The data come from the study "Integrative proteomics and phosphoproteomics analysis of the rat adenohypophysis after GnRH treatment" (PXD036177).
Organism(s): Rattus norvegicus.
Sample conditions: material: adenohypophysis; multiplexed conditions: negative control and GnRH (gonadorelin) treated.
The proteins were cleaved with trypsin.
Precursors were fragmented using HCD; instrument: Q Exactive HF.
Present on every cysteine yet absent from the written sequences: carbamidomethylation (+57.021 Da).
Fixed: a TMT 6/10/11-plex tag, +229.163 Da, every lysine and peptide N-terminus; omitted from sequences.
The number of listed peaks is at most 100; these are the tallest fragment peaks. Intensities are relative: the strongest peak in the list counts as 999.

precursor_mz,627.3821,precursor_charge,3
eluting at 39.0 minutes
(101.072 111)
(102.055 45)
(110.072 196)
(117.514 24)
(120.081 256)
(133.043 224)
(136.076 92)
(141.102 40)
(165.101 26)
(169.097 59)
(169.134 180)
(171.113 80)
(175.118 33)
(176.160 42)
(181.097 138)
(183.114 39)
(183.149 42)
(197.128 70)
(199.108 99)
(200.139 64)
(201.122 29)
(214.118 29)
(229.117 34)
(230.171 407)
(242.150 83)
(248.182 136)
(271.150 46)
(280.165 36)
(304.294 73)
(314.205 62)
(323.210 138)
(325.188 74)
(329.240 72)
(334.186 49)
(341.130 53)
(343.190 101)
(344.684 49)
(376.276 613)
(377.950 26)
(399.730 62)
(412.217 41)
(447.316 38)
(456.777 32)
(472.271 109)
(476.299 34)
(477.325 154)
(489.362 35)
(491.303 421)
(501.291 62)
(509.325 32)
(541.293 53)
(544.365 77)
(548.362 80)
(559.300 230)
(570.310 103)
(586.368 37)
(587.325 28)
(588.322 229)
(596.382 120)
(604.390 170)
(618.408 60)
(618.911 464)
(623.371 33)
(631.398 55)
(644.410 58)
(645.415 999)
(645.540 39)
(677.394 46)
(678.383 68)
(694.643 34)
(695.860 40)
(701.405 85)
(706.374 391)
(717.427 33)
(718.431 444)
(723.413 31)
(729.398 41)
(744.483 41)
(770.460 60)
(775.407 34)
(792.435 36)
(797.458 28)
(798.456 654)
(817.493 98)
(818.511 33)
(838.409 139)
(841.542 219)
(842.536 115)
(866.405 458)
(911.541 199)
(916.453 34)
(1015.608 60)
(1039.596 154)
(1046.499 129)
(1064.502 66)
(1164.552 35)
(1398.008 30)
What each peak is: 376.276 y1; 477.325 y2; 548.362 y3; 645.415 y4; 323.210 y4++; 744.483 y5; 841.542 y6; 501.291 b3; 588.322 b4; 798.456 b6; 911.541 b7; 1039.596 b8; 314.205 y4-H2O++; 476.299 y7-H2O++; 717.427 y12-NH3++; 570.310 b4-H2O; 770.460 a6; 325.188 int QPV; 101.072 immonium Q; 102.055 immonium E; 230.171 cleaved tag
Rank 1: AEASPIIQPVPATK, 99%
PTMs: only the fixed ones
Chemical formula: C80[13C]8H148N18[15N]2O24
Calculated monoisotopic mass: 1879.1184 Da
Error: +3.2 ppm
Intensity explained: 38%
Cleavages seen: 10 of 13
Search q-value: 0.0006
Protein: Ubiquitin carboxyl-terminal hydrolase 8 (Usp8, D3ZN39)
Protein positions: 389-402
Protein's organism: Rattus norvegicus
Precursor neutral mass: 1879.124 Da
Probable second peptide in the scan: NQSFCPTVNLDK/3 at m/z 627.67, with 472.271 b2; 491.303 y2; 604.390 y3; 706.374 b4; 718.431 y4; 866.405 b5; 1064.502 b7